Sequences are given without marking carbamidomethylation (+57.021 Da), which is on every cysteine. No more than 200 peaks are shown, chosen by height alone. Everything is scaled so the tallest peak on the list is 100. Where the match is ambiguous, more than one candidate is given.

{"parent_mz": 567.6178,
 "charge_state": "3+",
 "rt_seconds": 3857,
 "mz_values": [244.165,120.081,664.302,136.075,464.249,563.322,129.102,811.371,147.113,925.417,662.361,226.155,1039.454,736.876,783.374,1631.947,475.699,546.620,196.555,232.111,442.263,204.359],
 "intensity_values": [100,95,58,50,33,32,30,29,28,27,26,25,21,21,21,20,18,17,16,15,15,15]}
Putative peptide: ARESYGFNNVVGYPK 99%
PTMs: none
Molecular formula: C77H113N21O23
Monoisotopic mass: 1699.8318 Da
Precursor error: -0.1 ppm
Cleavages seen: 8 of 14
Source protein: Dimethylglycine dehydrogenase, mitochondrial (DMGDH, A0A671VKX2)
Protein's organism: Sparus aurata
Residues the ladder does not order: A1-G6, G12-Y13
Peaks accounted for:
- 120.081: immonium F
- 129.102: y1-H2O
- 136.075: immonium Y
- 147.113: y1
- 226.155: y2-H2O
- 244.165: y2
- 464.249: y4
- 563.322: y5
- 664.302: b6
- 783.374: a7
- 811.371: b7
- 925.417: b8
- 1039.454: b9

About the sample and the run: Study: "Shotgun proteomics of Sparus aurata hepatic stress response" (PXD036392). Species of origin: Sparus aurata. Sample conditions: material: liver; trial: overcrowding; time: 54 days. Proteins were cut into peptides with trypsin. Source instrument: Q Exactive.